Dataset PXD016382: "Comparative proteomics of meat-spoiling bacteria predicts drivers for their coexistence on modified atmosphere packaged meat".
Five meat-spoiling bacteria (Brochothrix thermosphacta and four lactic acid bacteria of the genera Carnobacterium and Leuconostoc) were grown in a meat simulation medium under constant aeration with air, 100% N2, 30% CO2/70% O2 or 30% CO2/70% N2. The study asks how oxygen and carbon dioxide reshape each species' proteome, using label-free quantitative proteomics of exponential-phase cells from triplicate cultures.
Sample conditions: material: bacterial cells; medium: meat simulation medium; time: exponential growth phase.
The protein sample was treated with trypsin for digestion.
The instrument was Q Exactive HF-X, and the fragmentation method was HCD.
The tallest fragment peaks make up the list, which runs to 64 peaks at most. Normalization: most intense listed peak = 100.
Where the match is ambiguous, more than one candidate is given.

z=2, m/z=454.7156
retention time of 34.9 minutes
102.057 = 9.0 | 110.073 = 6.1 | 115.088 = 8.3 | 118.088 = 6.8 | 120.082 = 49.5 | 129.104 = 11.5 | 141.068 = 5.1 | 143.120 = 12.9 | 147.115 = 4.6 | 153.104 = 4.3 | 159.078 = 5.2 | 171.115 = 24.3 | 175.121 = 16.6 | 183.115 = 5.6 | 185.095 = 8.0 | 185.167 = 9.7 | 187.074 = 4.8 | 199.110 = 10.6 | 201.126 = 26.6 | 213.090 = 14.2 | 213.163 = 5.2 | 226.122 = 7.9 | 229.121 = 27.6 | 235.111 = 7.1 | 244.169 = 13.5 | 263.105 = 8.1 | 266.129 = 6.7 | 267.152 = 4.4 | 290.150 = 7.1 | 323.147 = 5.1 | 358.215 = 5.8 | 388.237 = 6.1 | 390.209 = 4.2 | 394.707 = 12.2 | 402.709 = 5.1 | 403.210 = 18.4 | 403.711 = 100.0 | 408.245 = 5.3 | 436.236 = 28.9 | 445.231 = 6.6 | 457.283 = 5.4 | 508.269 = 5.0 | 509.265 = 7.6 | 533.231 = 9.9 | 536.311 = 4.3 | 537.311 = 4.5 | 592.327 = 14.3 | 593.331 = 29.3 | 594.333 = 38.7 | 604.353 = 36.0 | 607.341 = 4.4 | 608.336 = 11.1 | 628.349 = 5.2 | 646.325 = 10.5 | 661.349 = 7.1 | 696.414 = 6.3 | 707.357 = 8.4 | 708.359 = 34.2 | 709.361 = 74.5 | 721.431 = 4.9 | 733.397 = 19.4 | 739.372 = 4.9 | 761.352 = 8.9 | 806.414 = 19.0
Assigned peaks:
175.121 y1 +R
290.150 y2 +D
646.325 y5 +IQD
761.352 y6 +D
263.105 b2 +FD
235.111 a2
120.082 imm. F
Proposed sequence: FDIQDDR (confidence 0.90)
Matched intensity: 12%
From protein: ATP-dependent helicase/deoxyribonuclease subunit B (rexB, A0ABM9V229)
Protein positions: 961-967
Species: Leuconostoc gasicomitatum
Residues whose order the peaks leave open: I3-D5